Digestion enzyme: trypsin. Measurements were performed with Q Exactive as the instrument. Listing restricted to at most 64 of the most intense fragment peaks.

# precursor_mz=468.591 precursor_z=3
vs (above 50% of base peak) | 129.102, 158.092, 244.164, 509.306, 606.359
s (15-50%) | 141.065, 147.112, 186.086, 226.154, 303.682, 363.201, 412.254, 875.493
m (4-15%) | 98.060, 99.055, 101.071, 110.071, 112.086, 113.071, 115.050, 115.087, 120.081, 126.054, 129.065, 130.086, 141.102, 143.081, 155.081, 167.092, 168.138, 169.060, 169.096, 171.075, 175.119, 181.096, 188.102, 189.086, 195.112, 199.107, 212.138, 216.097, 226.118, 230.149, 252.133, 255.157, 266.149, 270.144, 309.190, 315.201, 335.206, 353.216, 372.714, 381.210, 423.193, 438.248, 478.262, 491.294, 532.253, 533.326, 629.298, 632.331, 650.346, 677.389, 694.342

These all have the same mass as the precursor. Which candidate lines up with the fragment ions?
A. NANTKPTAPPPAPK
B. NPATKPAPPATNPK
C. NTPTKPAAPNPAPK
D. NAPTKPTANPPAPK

Best fit: A
Counting the matched b and y ions gives 12 for A, 2 for B, 5 for C and 7 for D.

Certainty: almost certain
Fragment annotation: 129.102 (y1-H2O), 130.086 (y1-NH3), 141.102 (internal-AP-CO), 147.112 (y1), 158.092 (a2), 169.060 (b2-NH3), 169.096 (internal-AP), 181.096 (internal-PT-H2O), 186.086 (b2), 188.102 (internal-NT-CO), 195.112 (internal-PP), 199.107 (internal-PT), 212.138 (internal-TK-H2O), 216.097 (internal-NT), 226.154 (y2-H2O), 230.149 (internal-TK), 244.164 (y2), 252.133 (internal-PTA-H2O), 255.157 (y5^2), 266.149 (internal-APP), 270.144 (internal-PTA), 303.682 (y6^2), 315.201 (y3), 363.201 (internal-APPP), 381.210 (y8-NH3^2), 412.254 (y4), 438.248 (y9^2), 509.306 (y5), 606.359 (y6), 677.389 (y7), 875.493 (y9)